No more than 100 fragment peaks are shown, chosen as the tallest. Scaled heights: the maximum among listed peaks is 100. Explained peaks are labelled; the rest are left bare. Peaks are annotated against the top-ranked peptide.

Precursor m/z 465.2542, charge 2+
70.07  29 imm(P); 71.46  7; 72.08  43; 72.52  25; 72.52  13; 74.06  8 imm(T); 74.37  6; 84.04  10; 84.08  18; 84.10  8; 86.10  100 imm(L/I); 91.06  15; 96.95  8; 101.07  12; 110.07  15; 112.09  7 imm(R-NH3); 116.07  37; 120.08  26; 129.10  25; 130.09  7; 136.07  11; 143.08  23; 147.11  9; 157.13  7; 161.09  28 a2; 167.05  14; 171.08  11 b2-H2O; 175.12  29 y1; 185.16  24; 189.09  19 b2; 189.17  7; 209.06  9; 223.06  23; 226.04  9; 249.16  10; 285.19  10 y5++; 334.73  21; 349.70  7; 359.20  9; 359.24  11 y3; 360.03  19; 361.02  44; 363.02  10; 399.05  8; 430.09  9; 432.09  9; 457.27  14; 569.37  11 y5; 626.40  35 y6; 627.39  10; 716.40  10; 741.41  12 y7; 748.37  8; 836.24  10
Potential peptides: {"STDGPLLAR": 0.99}
PTMs: none
Theoretical neutral mass: 928.4978 Da
Precursor error: -4.2 ppm
Share of listed intensity explained: 34%
Cleavages seen: 5 of 8
Residues the ladder does not order: S1-T2, P5-L6, L7-A8

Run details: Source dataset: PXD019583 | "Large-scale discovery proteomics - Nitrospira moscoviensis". Material from Nitrospira moscoviensis was analysed. Conditions of this sample: run type: fraction series; strain: M-1; genome: NZ_CP011801.1; material: cells; medium: NOB mineral salts medium with nitrite; setting: membrane bioreactor, steady state; extract: soluble protein fraction, high pH reversed-phase fractionated; fraction: high pH fraction 8. Proteolytic enzyme: trypsin. Acquisition instrument: Q Exactive.